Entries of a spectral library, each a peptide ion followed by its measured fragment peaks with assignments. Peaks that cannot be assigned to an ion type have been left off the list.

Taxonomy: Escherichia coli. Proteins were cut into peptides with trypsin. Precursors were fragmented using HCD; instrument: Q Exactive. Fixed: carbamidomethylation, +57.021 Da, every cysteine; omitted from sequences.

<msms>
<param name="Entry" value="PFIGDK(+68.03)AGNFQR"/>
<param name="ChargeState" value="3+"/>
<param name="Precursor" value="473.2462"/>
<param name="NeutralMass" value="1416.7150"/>
<x>101.071 112.087 120.081 158.092 175.119 217.134 245.129 286.151 358.212 450.245 530.261 564.292 604.283 621.311 692.347</x>
<ab>113 70 999 120 737 346 524 107 143 224 162 128 127 722 337</ab>
<annotation>"Q immonium" "R-NH3 immonium" "F immonium" "y1-NH3" "y1" "a2" "b2" "y2-NH3" "b3" "y3" "b5" "y4" "y5-NH3" "y5" "y6"</annotation>
</msms>
ID confidence: highly likely